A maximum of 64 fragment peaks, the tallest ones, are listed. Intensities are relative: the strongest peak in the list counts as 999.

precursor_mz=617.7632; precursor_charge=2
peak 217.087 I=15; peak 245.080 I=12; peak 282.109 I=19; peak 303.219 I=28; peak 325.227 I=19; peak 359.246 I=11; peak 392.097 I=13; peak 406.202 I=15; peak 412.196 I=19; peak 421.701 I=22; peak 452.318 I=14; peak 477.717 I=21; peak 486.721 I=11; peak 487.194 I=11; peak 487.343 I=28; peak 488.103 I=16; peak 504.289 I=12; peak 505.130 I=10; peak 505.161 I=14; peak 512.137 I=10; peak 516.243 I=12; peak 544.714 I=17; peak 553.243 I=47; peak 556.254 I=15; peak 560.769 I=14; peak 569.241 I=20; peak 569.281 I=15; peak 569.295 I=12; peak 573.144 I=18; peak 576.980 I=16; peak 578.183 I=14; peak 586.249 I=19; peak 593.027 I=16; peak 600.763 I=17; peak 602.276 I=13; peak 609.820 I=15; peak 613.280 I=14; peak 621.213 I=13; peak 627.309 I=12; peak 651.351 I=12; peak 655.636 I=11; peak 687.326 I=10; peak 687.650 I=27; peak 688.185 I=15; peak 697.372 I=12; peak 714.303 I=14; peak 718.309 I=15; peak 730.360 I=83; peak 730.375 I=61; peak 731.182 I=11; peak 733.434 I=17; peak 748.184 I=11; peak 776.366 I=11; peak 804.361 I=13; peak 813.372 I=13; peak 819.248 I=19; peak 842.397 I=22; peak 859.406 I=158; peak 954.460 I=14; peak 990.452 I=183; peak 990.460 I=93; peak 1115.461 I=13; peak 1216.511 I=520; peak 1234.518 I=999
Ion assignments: 245.08 b2; 303.22 y2; 421.70 y6-NH3^2+; 486.72 y7-H2O^2+; 487.34 y4; 505.16 b4; 544.71 b8^2+; 553.24 y8^2+; 730.36 y5; 748.18 b5; 842.40 y6-NH3; 859.41 y6; 990.45 y7; 1234.52 precursor
Possible sequences:
  EDMEY[Phospho]ALRK (prob. 0.99)
PTMs: phosphorylation on Y5; Elemental formula: C49H80N13O20PS; Calculated mass: 1233.5101 Da; Intensity explained: 55%; Source protein: Serine/arginine-rich splicing factor 9 (SRSF9, Q13242); Taxon: Homo sapiens; Measured neutral mass: 1233.512 Da; Order not shown by the fragments: A6-L7

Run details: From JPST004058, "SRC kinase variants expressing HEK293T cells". The sample analysed here came from Homo sapiens. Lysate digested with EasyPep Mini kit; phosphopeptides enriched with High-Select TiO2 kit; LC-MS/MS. Conditions of this sample: strain: HEK293T; material: cell lysate; extract: TiO2 phosphopeptide enrichment. The digesting enzyme was trypsin.